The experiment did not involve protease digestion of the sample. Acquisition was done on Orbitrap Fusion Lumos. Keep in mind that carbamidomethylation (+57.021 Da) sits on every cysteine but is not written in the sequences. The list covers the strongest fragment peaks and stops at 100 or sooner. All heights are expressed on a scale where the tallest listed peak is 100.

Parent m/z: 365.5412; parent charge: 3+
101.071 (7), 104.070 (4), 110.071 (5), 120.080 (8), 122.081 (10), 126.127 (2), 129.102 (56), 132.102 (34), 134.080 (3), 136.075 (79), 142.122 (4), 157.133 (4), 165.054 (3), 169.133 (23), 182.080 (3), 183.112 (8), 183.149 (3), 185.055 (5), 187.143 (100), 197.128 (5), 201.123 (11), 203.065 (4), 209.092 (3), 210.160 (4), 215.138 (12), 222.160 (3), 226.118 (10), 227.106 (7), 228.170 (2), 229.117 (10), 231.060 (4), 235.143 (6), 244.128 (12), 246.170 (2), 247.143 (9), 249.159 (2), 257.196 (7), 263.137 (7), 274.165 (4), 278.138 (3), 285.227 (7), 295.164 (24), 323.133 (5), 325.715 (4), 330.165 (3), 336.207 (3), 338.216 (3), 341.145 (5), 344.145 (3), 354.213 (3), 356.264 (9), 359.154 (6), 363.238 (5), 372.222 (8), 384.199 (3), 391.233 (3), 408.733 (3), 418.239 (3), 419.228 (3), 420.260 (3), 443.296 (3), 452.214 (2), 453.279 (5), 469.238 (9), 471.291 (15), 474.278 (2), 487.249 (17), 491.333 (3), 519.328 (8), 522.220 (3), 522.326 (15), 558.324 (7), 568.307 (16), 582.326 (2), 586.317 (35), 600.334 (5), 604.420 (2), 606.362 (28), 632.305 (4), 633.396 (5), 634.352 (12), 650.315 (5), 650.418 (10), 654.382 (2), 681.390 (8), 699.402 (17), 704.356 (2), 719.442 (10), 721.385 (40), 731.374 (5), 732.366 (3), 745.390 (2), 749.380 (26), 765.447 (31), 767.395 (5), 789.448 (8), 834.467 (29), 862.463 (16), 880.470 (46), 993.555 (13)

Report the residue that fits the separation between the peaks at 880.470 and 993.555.
The interval measures 113.085 and matches leucine or isoleucine (L/I), residue mass 113.084.

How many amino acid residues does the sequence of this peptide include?
Residues: 9.

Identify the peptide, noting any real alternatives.
* TLDDKKVYL - 99%

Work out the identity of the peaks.
y1 = 132.102; y2 = 295.164; y4 = 522.326; y5 = 650.418; y5²⁺ = 325.715; y6 = 765.447; y7 = 880.470; y8 = 993.555; b2 = 215.138; b3 = 330.165; y5-NH3 = 633.396; y7-H2O = 862.463; b2-H2O = 197.128; b5-H2O²⁺ = 278.138; a2 = 187.143; int. LDD = 344.145; int. KKV = 356.264; int. DDK = 359.154; int. DKK = 372.222; int. KVY = 391.233; int. DKKV = 471.291; int. DDKK = 487.249; int. KKVY = 519.328; imm(Y) = 136.075

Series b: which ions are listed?
b2 and b3.